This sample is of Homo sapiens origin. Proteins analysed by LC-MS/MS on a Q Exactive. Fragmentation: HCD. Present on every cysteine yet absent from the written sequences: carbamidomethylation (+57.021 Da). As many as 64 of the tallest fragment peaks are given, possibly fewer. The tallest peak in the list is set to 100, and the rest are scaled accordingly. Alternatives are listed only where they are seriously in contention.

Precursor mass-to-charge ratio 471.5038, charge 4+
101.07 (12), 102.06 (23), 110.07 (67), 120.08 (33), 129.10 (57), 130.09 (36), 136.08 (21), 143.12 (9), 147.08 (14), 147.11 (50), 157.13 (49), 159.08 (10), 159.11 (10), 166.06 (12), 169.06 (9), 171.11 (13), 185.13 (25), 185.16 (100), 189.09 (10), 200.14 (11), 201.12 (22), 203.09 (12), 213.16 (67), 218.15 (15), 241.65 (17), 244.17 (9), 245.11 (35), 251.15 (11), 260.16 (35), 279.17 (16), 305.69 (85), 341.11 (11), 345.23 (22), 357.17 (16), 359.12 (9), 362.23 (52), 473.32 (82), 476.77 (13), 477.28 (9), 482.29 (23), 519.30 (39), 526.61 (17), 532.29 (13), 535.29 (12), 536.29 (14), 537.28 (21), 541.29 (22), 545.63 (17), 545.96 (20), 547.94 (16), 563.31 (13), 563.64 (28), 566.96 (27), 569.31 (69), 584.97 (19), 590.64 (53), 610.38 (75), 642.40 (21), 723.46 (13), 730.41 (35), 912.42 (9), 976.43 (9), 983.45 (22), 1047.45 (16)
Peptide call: LAM[+15.9949]RQSVENDIHGLRK, secure, 99%
Elemental formula: C78H135N27O25S; Precursor mass error: +0.9 ppm; Intensity explained: 45%; Bond coverage: 8 of 15; Protein match: Keratin, type I cytoskeletal 18 (KRT18, P05783); Protein positions: 172-187; Measured neutral mass: 1881.986 Da; Order not fixed by the main ion series: M3-V7, N9-D10, G13-R15
Fragment ions:
101.07 immonium Q
102.06 immonium E
110.07 immonium H
129.10 y1-H2O
130.09 y1-NH3
147.11 y1
157.13 a2
185.13 b2
200.14 y3-NH3^2
305.69 y5^2
341.11 END-H2O internal
359.12 END internal
362.23 y6^2
473.32 y4
476.77 y8^2
532.29 y9-H2O^2
541.29 y9^2
566.96 y14^3
590.64 y15^3
610.38 y5
723.46 y6